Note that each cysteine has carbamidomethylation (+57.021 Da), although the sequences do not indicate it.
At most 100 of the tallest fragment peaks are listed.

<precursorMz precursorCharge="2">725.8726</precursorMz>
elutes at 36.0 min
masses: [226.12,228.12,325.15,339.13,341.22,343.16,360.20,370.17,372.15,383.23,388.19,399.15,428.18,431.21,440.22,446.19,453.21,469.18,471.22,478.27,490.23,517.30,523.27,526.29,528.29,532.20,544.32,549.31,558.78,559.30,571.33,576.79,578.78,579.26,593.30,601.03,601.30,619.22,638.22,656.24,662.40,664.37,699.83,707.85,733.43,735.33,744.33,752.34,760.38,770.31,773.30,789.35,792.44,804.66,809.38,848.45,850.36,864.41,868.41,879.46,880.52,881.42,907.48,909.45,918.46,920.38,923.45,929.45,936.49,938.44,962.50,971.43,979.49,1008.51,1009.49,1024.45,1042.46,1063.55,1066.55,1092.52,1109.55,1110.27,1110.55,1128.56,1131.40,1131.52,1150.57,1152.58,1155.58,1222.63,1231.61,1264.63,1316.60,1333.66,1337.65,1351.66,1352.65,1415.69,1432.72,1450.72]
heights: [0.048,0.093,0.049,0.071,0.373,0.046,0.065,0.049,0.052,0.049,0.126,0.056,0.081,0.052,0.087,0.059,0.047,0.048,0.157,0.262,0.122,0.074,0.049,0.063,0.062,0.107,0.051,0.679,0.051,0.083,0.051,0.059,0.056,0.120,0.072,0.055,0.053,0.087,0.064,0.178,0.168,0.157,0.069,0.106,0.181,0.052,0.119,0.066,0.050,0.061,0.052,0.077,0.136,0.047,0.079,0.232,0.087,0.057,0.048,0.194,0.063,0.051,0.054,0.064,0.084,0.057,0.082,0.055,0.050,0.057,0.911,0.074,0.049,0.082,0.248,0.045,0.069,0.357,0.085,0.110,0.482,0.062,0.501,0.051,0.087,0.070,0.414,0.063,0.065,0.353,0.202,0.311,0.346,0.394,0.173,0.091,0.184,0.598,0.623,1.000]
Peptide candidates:
- VSNSTNDALASIMK 90%
Molecular formula: C59H103N17O23S
Calculated monoisotopic mass: 1449.7133 Da
Cleavages seen: 10 of 13
Precursor neutral mass: 1449.731 Da
Order not shown by the fragments: S11-K14
Identified fragments:
| m/z | ion |
|---|---|
| 478.27 | y4 |
| 549.31 | y5 |
| 662.40 | y6 |
| 733.43 | y7 |
| 848.45 | y8 |
| 962.50 | y9 |
| 1063.55 | y10 |
| 1150.57 | y11 |
| 1264.63 | y12 |
| 1351.66 | y13 |
| 388.19 | b4 |
| 789.35 | b8 |
| 523.27 | y10-H2O++ |
| 1333.66 | y13-H2O |
| 370.17 | b4-H2O |
| 471.22 | b5-H2O |
| 1155.58 | b12-H2O |
| 1450.72 | precursor |

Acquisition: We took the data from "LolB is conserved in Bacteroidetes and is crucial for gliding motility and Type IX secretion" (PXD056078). Derived from Flavobacterium johnsoniae. Digest: trypsin. Spectra from timsTOF Pro.